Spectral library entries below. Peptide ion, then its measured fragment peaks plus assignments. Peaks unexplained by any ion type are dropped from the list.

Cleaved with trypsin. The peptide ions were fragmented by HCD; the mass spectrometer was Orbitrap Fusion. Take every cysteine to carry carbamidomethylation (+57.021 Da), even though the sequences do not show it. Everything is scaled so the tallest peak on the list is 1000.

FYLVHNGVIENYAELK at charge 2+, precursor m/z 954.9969
1386.697 ; intensité 335 "y12" / 1249.636 ; intensité 282 "y11" / 1135.595 ; intensité 294 "y10" / 979.508 ; intensité 212 "y8" / 930.482 ; intensité 204 "b8" / 866.418 ; intensité 120 "y7"
737.381 ; intensité 160 "y6" / 693.852 ; intensité 172 "y12^2" / 660.347 ; intensité 171 "b5" / 623.339 ; intensité 113 "y5" / 460.275 ; intensité 115 "y4" / 424.222 ; intensité 519 "b3"
389.239 ; intensité 129 "y3" / 371.228 ; intensité 166 "y3-H2O" / 311.138 ; intensité 1000 "b2" / 283.144 ; intensité 581 "a2" / 260.196 ; intensité 305 "y2"
Reliability: 99%

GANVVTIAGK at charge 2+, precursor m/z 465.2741
801.482 ; intensité 115 "y8" / 784.458 ; intensité 49 "y8-NH3" / 687.440 ; intensité 214 "y7" / 588.372 ; intensité 1000 "y6" / 489.303 ; intensité 609 "y5" / 456.268 ; intensité 39 "precursor-H2O^2"
388.256 ; intensité 184 "y4" / 385.245 ; intensité 52 "int VTIA" / 342.177 ; intensité 131 "b4" / 314.182 ; intensité 186 "a4" / 313.187 ; intensité 41 "int NVV" / 300.192 ; intensité 32 "int VVT"
286.176 ; intensité 33 "y6-NH3^2" / 275.172 ; intensité 533 "y3" / 257.161 ; intensité 34 "y3-H2O" / 243.109 ; intensité 332 "b3" / 215.139 ; intensité 254 "int TI" / 214.119 ; intensité 112 "int NV"
204.134 ; intensité 310 "y2" / 201.123 ; intensité 143 "int VT" / 199.144 ; intensité 41 "int VV" / 197.128 ; intensité 59 "int TI-H2O" / 187.144 ; intensité 80 "int TI-CO" / 187.108 ; intensité 51 "y2-NH3"
186.124 ; intensité 400 "y2-H2O" / 186.087 ; intensité 57 "int AN" / 185.128 ; intensité 40 "int IA" / 183.113 ; intensité 99 "int VT-H2O" / 173.128 ; intensité 231 "int VT-CO" / 171.149 ; intensité 51 "int VV-CO"
157.134 ; intensité 56 "int IA-CO" / 147.113 ; intensité 267 "y1" / 130.086 ; intensité 145 "y1-NH3" / 129.102 ; intensité 378 "y1-H2O" / 129.066 ; intensité 243 "b2" / 101.071 ; intensité 301 "a2"
Reliability: 99%

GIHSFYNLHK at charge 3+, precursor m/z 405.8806
908.462 ; intensité 29 "y7" / 674.362 ; intensité 55 "y5" / 657.337 ; intensité 22 "y5-NH3" / 542.272 ; intensité 48 "b5" / 524.262 ; intensité 122 "b5-H2O" / 523.265 ; intensité 26 "y8^2"
514.275 ; intensité 50 "a5" / 511.298 ; intensité 119 "y4" / 494.272 ; intensité 118 "y4-NH3" / 397.256 ; intensité 134 "y3" / 395.204 ; intensité 113 "b4" / 377.193 ; intensité 148 "b4-H2O"
372.166 ; intensité 103 "int HSF" / 365.193 ; intensité 62 "int NLH" / 354.156 ; intensité 46 "int HSF-H2O" / 308.171 ; intensité 144 "b3" / 290.161 ; intensité 128 "b3-H2O" / 284.171 ; intensité 291 "y2"
278.113 ; intensité 35 "int YN" / 266.161 ; intensité 194 "y2-H2O" / 251.150 ; intensité 179 "int IH" / 235.107 ; intensité 25 "int SF" / 225.098 ; intensité 192 "int HS" / 223.155 ; intensité 47 "int IH-CO"
207.112 ; intensité 177 "int SF-CO" / 207.087 ; intensité 63 "int HS-H2O" / 197.103 ; intensité 22 "int HS-CO" / 147.112 ; intensité 167 "y1" / 143.118 ; intensité 423 "a2" / 136.075 ; intensité 1000 "imm(Y)"
130.086 ; intensité 120 "y1-NH3" / 129.102 ; intensité 148 "y1-H2O" / 120.081 ; intensité 293 "imm(F)"
Reliability: 99%

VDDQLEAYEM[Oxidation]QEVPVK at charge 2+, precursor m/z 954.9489
1451.700 ; intensité 130 "y12" / 1387.711 ; intensité 129 "y12-CH4SO" / 1338.620 ; intensité 350 "y11" / 1209.580 ; intensité 300 "y10" / 1145.581 ; intensité 193 "y10-CH4SO" / 1138.544 ; intensité 295 "y9"
1074.546 ; intensité 165 "y9-CH4SO" / 975.477 ; intensité 153 "y8" / 846.437 ; intensité 78 "y7" / 571.271 ; intensité 99 "b5" / 472.204 ; intensité 99 "int DDQL" / 458.188 ; intensité 174 "b4"
442.302 ; intensité 179 "y4" / 359.119 ; intensité 222 "int DDQ" / 357.176 ; intensité 106 "int DQL" / 343.233 ; intensité 1000 "y3" / 330.129 ; intensité 118 "b3" / 314.170 ; intensité 77 "int LEA"
246.181 ; intensité 81 "y2" / 215.102 ; intensité 198 "b2" / 187.107 ; intensité 78 "a2"
Reliability: 99%

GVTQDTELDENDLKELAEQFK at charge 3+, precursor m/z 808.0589
1133.541 ; intensité 226 "y19^2" / 1083.012 ; intensité 336 "y18^2" / 1074.508 ; intensité 355 "y18-NH3^2" / 1018.986 ; intensité 1000 "y17^2" / 1010.479 ; intensité 249 "y17-NH3^2" / 992.542 ; intensité 253 "y8"
961.972 ; intensité 644 "y16^2+i" / 961.470 ; intensité 493 "y16^2" / 910.940 ; intensité 219 "y15^2" / 864.444 ; intensité 317 "y7" / 846.426 ; intensité 685 "y14^2" / 802.378 ; intensité 295 "precursor-NH3^3"
789.883 ; intensité 239 "y13^2" / 294.180 ; intensité 258 "y2" / 258.145 ; intensité 239 "b3" / 157.097 ; intensité 183 "b2"
Reliability: 99%